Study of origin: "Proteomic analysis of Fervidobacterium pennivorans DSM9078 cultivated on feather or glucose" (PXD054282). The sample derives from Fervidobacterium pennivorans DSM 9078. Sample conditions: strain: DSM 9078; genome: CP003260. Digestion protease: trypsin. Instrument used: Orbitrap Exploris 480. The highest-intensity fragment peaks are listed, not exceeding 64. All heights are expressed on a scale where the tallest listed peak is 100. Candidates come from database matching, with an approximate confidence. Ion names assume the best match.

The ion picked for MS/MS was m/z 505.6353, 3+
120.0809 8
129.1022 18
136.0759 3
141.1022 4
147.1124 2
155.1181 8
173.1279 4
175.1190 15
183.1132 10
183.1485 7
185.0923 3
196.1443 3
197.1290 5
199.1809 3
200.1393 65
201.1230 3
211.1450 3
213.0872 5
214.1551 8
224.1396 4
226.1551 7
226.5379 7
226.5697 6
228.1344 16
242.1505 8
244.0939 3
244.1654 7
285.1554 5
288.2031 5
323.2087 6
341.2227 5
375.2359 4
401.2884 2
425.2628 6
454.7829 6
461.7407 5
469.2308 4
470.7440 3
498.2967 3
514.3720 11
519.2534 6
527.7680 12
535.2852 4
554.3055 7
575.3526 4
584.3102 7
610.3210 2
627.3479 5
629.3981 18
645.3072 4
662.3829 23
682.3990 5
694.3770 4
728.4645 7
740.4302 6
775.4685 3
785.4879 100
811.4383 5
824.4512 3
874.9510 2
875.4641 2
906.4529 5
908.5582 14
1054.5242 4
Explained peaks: 662.3829 y6; 175.1190 y1; 740.4302 b7; 627.3479 b6; 375.2359 y3; 575.3526 y5; 141.1022 b3-H2O 2+; 775.4685 y7; 610.3210 b6-NH3
Suggested sequence: GKIDVNLISSLVTR - highly likely, 90%
Mods: none; Chemical formula: C66H119N19O21; Bonds covered: 6 of 13; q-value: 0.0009; Species: Fervidobacterium pennivorans